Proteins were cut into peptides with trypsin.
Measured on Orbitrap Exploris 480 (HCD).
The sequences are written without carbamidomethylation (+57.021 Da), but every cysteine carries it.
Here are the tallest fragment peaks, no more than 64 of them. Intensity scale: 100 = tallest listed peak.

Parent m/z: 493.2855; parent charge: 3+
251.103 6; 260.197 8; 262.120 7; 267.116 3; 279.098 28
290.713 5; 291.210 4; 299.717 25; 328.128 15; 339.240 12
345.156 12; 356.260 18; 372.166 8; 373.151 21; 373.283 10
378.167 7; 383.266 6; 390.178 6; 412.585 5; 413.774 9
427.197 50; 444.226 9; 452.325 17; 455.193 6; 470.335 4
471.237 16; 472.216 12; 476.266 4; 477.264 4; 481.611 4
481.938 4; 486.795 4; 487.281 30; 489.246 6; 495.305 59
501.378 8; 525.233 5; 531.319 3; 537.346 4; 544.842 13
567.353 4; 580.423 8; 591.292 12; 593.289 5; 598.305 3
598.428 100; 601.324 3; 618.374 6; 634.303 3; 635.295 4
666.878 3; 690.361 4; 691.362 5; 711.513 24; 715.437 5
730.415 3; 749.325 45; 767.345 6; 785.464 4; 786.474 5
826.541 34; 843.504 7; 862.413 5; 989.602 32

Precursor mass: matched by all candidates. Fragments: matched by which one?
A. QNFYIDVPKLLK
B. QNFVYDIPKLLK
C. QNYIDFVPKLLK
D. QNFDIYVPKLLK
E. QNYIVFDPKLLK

(B)
The b and y ions that match come to 8 for A, 16 for B, 6 for C, 8 for D and 6 for E.

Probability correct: 0.99
Annotation: 598.428 is y5; 495.305 is y8++; 749.325 is b6-H2O; 826.541 is y7; 989.602 is y8; 487.281 is precursor-H2O+++; 279.098 is internal YD; 299.717 is y5++; 711.513 is y6; 373.151 is b3-NH3; 356.260 is y6++; 452.325 is internal IPKL; 471.237 is b4-H2O; 544.842 is y9++; 339.240 is internal IPK; 472.216 is b4-NH3; 373.283 is y3; 413.774 is y7++; 372.166 is b3-H2O; 260.197 is y2; 501.378 is y4; 378.167 is internal VYD; 262.120 is internal NF; 767.345 is b6; 251.103 is internal YD-CO; 489.246 is b4; 618.374 is y10++; 390.178 is b3; 862.413 is b7-H2O; 525.233 is internal FVYD; 412.585 is y10+++; 486.795 is y8-NH3++; 666.878 is y11-NH3++; 601.324 is b10-NH3++; 634.303 is b5-H2O